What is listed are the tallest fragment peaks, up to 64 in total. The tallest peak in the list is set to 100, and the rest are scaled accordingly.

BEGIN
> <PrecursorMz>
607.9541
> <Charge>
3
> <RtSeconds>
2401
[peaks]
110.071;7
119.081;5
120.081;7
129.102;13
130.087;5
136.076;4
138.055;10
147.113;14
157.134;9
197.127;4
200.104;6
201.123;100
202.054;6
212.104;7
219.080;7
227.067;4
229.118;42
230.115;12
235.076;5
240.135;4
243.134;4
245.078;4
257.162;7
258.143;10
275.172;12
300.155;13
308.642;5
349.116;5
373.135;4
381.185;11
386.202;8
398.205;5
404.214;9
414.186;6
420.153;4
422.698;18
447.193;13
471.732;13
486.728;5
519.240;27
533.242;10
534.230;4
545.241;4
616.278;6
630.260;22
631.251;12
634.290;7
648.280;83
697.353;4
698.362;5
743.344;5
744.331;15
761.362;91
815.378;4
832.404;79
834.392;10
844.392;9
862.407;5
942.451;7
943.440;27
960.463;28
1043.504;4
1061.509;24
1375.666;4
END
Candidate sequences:
- DLAM(+15.99)SNLTQAIEDEQK, almost certain, 99%
Calculated monoisotopic mass: 1820.8462 Da
Stretches of unproven order: D1-L2, N6-L7
Peaks accounted for: 147.11 [y_1], 275.17 [y_2], 404.21 [y_3], 519.24 [y_4], 648.28 [y_5], 381.19 [y_6++], 832.40 [y_7], 960.46 [y_8], 1375.67 [y_12], 229.12 [b_2], 300.16 [b_3], 447.19 [b_4], 534.23 [b_5], 761.36 [b_7], 862.41 [b_8], 1061.51 [b_10], 129.10 [y_1-H2O], 130.09 [y_1-NH3], 257.16 [y_2-H2O], 258.14 [y_2-NH3], 386.20 [y_3-H2O], 815.38 [y_7-NH3], 942.45 [y_8-H2O], 943.44 [y_8-NH3], 471.73 [y_8-H2O++], 1043.50 [y_9-H2O], 630.26 [b_6-H2O], 631.25 [b_6-NH3], 697.35 [b_7-CH4SO], 743.34 [b_7-H2O], 744.33 [b_7-NH3], 844.39 [b_8-H2O], 201.12 [a_2], 200.10 [internal QA], 212.10 [internal TQ-H2O], 219.08 [internal AM(+15.99)], 227.07 [internal ED-H2O], 230.12 [internal TQ], 235.08 [internal M(+15.99)S], 243.13 [internal IE], 245.08 [internal ED], 349.12 [internal M(+15.99)SN], 373.14 [internal DEQ], 420.15 [internal AM(+15.99)SN]

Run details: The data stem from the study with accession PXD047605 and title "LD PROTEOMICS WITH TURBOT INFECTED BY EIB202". Origin (species): Scophthalmus maximus. Proteins were subjected to digestion with trypsin. Mass spectrometer: Q Exactive HF. Fragmentation method: HCD.